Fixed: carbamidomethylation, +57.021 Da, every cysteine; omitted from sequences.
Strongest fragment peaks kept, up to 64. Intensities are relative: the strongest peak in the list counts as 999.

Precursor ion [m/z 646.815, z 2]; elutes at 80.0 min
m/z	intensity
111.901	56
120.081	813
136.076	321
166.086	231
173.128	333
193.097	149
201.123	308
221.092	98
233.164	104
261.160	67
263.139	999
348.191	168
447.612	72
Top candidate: SLFIGYGYEPF
Certainty: 0.70
Marked peaks:
166.086  y1 +F
263.139  y2 +P
201.123  b2 +SL
348.191  b3 +F
173.128  a2
193.097  internal GY-28
221.092  internal GY
233.164  internal LF-28
261.160  internal LF
120.081  F immonium
136.076  Y immonium

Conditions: The sample was obtained from Synechococcus elongatus PCC 7942 = FACHB-805. Conditions of this sample: strain: PCC 7942; material: isolated thylakoid membranes; genotype: wild type; medium: BG11; treatment: growth light (40 µmol photons m-2 s-1); time: 14 days. Protease for the digest: trypsin. The data come from Q Exactive.